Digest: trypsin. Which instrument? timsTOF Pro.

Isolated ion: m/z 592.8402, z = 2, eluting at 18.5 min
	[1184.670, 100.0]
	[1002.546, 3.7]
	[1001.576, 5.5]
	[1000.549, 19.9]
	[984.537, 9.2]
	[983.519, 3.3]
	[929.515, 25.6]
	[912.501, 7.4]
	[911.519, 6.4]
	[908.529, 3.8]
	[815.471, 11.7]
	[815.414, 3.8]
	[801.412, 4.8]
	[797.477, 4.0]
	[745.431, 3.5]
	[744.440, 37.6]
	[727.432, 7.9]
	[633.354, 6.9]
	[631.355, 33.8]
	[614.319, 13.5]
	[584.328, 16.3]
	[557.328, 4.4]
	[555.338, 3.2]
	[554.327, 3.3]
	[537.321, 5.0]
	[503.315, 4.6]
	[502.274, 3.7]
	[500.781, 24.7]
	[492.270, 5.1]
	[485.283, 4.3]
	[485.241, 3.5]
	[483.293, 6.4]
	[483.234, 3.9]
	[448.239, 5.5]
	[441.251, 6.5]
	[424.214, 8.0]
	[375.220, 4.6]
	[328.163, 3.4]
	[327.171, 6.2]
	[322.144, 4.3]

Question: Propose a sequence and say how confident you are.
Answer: AIANALEARQK (secure)

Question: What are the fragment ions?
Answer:
424.21	b5-NH3+
441.25	b5+
485.28	y4-NH3+
492.27	y9-NH3++
500.78	y9++
554.33	b6+
557.33	y10++
584.33	parent-NH3++
614.32	y5-NH3+
631.36	y5+
744.44	y6+
797.48	y7-H2O+
815.47	y7+
911.52	y8-H2O+
912.50	y8-NH3+
929.52	y8+
983.52	y9-NH3+
1000.55	y9+
1184.67	parent+

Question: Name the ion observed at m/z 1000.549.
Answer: That's y9+ at m/z 1000.549, in other words the last 9 residues (ANALEARQK), charge 1+.